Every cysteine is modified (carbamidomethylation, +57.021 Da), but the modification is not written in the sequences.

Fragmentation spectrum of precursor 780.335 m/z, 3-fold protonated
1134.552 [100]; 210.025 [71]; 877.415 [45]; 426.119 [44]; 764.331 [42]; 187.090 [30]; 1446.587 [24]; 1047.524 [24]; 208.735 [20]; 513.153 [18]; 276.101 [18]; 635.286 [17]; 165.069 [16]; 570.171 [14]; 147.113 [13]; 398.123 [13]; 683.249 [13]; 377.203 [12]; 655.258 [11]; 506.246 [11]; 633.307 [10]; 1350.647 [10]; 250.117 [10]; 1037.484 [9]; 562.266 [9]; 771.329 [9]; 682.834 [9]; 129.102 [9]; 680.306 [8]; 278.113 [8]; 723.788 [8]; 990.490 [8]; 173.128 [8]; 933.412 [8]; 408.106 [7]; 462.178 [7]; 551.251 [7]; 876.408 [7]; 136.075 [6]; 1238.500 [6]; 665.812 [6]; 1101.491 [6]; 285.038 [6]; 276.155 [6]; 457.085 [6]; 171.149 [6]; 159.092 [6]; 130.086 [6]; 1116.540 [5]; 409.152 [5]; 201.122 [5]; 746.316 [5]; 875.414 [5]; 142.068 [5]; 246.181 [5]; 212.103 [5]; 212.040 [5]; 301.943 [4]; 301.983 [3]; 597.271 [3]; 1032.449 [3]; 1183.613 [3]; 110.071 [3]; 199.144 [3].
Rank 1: M[Oxidation]QWYAFHEEPAGGADAPNGM[Oxidation]K (90%)
Mods: oxidation on M1 and oxidation on M20 | Formula: C102H143N27O33S2 | Theoretical neutral mass: 2337.9783 Da | Matched intensity: 19% | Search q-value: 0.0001 | Neutral mass: 2337.983 Da | Order not fixed by the main ion series: M1-Q2, Y4-H7, P10-A11, G12-D15, P17-M20
Fragment matches: 110.071 imm H, 129.102 y1-H2O+, 130.086 y1-NH3+, 136.075 imm Y, 147.113 y1+, 159.092 imm W, 212.103 b2-CH4SO+, 276.101 b2+, 462.178 b3+, 551.251 y12++, 562.266 y5+, 633.307 y6+, 680.306 y14++, 723.788 b12-NH3++, 933.412 y10+, 1032.449 y19++, 1101.491 y12+, 1238.500 b9+, 1446.587 b12-NH3+

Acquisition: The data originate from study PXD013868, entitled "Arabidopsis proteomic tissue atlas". Sample source (organism): Arabidopsis thaliana. Recorded for this sample: strain: Columbia-0; genotype: wild type. The digest was prepared with trypsin. Spectra were acquired by HCD fragmentation; the instrument was Q Exactive HF.